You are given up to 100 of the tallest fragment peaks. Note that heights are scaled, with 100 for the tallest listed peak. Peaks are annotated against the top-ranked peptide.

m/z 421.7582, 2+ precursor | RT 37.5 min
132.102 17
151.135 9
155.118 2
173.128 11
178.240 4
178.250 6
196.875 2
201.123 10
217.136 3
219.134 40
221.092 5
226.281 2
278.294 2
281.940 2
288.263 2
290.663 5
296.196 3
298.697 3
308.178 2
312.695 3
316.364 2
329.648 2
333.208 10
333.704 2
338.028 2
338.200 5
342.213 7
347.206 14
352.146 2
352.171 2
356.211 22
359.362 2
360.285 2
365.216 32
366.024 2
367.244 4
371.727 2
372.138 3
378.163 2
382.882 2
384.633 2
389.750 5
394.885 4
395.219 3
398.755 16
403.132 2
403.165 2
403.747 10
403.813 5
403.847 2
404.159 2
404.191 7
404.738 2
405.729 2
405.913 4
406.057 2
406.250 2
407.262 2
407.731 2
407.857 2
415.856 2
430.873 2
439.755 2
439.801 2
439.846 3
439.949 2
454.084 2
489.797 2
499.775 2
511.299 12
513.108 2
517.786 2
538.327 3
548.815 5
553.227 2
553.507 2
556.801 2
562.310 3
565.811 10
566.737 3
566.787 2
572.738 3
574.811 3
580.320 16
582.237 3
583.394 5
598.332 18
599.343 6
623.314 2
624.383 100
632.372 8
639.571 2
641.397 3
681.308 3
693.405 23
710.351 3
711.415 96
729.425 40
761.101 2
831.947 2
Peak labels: 132.102 -> y1, 219.134 -> y2, 632.372 -> y6, 729.425 -> y7, 365.216 -> y7++, 367.244 -> b3, 511.299 -> b5, 624.383 -> b6, 312.695 -> b6++, 711.415 -> b7, 356.211 -> b7++, 201.123 -> y2-H2O, 308.178 -> y6-NH3++, 693.405 -> b7-H2O, 347.206 -> b7-H2O++, 598.332 -> internal-PRGSLS
Candidates:
  IPRGSLSL 0.99
Modifications: none
Formula: C37H67N11O11
Mass error: -0.4 ppm
Explained intensity: 60%
Bonds covered: 6 of 7
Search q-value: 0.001
Protein match: Transformation/transcription domain-associated protein (TRRAP, Q9Y4A5)
Position in protein: 215-222
Neutral mass: 841.502 Da
Residues the ladder does not order: G4-S5

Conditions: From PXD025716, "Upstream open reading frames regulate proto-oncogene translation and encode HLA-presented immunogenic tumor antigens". The sample was prepared from Homo sapiens. Sample conditions: material: CD34-enriched hematopoietic progenitor cells from mobilized blood; clinical group: benign (no hematological malignancy); extract: HLA class I peptides (W6/32 immunoaffinity); method: nano-LC-MS/MS, Orbitrap Fusion Lumos, CID, positive. Take into account that no protease digestion was applied to these peptides. Fragment ions were generated by CID.